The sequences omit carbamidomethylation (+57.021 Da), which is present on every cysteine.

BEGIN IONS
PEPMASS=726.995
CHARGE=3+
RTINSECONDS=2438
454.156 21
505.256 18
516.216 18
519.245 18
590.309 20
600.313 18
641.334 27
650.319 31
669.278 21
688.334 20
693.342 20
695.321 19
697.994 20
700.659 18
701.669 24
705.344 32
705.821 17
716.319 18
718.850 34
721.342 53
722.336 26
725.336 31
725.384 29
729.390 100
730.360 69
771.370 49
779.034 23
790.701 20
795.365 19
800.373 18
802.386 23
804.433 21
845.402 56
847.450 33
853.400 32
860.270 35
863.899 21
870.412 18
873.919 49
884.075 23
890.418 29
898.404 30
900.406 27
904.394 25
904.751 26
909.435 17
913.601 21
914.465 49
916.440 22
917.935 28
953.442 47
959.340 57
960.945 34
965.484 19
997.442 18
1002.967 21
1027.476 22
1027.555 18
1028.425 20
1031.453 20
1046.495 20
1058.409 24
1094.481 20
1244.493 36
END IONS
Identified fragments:
mz,ion
590.309,y5
847.450,y8 +SGL
650.319,y12 2+
845.402,y15 2+ +FDQ
873.919,y16 2+ +G
960.945,y18 2+ +SS
641.334,y12-H2O 2+
705.344,y13-H2O 2+
Candidates:
1. EESSGFDQESHVSGLAACLR (prob. 0.90)
Modifications: only the fixed ones | Calculated mass: 2177.9648 Da | Intensity explained: 16% | Measured neutral mass: 2177.963 Da | Residues whose order the peaks leave open: F6-Q8, E9-V12, S13-L15, A16-R20

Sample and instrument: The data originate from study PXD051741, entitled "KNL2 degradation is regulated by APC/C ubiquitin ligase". This one is from Arabidopsis thaliana. The protease here was trypsin. Instrument used: maXis.